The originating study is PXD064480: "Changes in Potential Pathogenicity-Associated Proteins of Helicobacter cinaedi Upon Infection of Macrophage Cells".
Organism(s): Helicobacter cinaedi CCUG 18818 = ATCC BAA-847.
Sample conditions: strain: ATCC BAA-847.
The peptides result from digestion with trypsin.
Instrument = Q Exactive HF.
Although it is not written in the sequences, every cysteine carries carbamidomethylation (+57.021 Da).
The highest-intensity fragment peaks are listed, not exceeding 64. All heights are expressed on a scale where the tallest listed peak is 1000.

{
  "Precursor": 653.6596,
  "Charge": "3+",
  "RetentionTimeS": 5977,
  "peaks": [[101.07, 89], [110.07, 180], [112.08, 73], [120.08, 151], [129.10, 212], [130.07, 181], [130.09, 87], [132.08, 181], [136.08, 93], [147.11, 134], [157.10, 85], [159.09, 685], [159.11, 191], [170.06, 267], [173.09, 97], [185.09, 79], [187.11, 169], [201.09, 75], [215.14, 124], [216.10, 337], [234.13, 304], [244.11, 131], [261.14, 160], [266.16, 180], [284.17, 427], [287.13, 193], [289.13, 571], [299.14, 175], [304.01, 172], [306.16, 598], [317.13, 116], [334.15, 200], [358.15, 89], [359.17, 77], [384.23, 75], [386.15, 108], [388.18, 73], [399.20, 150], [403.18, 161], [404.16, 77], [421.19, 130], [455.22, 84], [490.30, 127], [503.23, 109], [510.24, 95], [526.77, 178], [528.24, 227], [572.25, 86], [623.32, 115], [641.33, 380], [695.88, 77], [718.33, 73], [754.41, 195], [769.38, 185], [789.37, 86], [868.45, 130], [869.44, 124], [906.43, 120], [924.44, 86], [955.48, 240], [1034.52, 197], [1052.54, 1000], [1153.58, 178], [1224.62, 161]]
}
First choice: WFSVSQATPSNILEDHK (very strong)
PTMs: none
Molecular formula: C88H131N23O28
Precursor error: +1.8 ppm
Share of listed intensity explained: 67%
Cleavages seen: 13 of 16
From protein: Small ribosomal subunit protein uS3 (rpsC, A0AAI8MLI8)
Residues: 22-38
Taxon: Helicobacter cinaedi
Residues whose order the peaks leave open: W1-F2, V4-Q6
Assignments:
101.07,imm Q
110.07,imm H
120.08,imm F
129.10,y1-H2O
130.09,y1-NH3
147.11,y1
157.10,internal-PS-CO
159.09,imm W
159.11,internal-SV-CO
173.09,internal-AT
185.09,internal-PS
187.11,internal-SV
216.10,internal-SQ
266.16,y2-H2O
284.17,y2
287.13,internal-SQA
299.14,internal-PSN
306.16,a2
334.15,b2
388.18,internal-SQAT
399.20,y3
403.18,b3-H2O
421.19,b3
510.24,y4-H2O
526.77,y9++
528.24,y4
623.32,y5-H2O
641.33,y5
718.33,b6-NH3
754.41,y6
868.45,y7
955.48,y8
1034.52,y9-H2O
1052.54,y9
1153.58,y10
1224.62,y11